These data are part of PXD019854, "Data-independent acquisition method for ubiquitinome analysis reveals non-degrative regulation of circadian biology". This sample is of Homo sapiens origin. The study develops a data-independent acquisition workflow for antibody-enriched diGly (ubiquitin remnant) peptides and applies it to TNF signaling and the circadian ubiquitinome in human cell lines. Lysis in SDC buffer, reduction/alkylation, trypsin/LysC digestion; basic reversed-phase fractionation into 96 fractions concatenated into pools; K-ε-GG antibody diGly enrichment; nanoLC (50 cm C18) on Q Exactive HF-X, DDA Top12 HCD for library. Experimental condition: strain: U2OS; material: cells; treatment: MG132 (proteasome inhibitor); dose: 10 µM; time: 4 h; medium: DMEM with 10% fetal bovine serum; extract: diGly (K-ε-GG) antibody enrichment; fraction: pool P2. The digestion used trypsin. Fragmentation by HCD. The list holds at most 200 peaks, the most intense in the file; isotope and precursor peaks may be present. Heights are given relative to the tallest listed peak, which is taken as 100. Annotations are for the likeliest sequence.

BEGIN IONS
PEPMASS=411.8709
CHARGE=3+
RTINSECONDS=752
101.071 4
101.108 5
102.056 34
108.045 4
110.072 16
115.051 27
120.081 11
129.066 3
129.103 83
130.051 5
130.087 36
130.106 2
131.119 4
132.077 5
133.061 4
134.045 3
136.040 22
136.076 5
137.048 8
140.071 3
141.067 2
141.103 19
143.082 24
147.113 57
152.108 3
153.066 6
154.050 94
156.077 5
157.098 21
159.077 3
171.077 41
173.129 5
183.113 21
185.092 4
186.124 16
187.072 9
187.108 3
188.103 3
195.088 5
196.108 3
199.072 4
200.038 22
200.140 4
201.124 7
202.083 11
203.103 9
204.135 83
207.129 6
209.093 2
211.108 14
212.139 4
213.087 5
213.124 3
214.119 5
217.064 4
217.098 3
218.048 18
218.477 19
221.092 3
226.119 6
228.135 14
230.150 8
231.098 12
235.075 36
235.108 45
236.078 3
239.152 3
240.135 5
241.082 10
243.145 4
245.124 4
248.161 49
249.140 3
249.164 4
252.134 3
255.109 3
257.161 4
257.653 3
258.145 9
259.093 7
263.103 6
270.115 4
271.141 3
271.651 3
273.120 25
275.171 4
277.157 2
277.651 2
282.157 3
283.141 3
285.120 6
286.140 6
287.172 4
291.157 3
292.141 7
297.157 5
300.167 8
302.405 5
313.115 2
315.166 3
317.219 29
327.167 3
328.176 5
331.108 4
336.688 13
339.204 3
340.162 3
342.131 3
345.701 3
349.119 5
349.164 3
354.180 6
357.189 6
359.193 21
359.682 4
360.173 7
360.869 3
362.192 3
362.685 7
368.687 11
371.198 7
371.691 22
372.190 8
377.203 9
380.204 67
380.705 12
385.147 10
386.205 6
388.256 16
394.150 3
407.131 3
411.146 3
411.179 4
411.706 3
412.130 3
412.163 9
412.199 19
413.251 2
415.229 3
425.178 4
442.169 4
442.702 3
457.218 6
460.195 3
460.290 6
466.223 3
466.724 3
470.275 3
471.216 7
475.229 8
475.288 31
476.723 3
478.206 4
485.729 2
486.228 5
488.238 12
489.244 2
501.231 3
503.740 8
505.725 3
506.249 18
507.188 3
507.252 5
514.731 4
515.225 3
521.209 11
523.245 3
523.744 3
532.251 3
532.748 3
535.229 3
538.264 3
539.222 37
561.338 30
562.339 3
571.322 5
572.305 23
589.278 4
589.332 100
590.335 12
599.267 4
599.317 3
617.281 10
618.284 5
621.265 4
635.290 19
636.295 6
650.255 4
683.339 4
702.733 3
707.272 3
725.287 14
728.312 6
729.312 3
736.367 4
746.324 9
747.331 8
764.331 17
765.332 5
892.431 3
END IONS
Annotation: 147.11 y1 +K, 248.16 y2 +T, 377.20 y3 +E, 506.25 y4 +E, 635.29 y5 +E, 764.33 y6 +E, 503.74 y7 2+ +K[+114.0429], 228.14 b2 +LN, 470.28 b3 +K[+114.0429], 599.32 b4 +E, 300.17 b4 2+, 129.10 y1-H2O, 130.09 y1-NH3, 230.15 y2-H2O, 359.19 y3-H2O, 360.17 y3-NH3, 488.24 y4-H2O, 617.28 y5-H2O, 746.32 y6-H2O, 211.11 b2-NH3, 291.16 b4-H2O 2+, 200.14 a2, 571.32 a4, 101.11 imm. K, 102.06 imm. E, 130.11 y1-H2O iso1, 249.16 y2 iso1, 489.24 y4-H2O iso1, 507.25 y4 iso1, 618.28 y5-H2O iso1, 636.30 y5 iso1, 747.33 y6-H2O iso1, 765.33 y6 iso1
Sequence: LNK[+114.0429]EEEETK - very strong
Elemental formula: C50H84N14O22; Theoretical neutral mass: 1232.5885 Da; Error: +2.0 ppm; Matched intensity: 24%; Bond coverage: 7 of 8; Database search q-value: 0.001
Looks chimeric with: SM[+15.9949]NSALGK (2+, m/z 412.20): 204.14 y2, 235.08 b2, 317.22 y3, 349.12 b3, 388.26 y4, 475.29 y5, 507.19 b5, 589.33 y6, 736.37 y7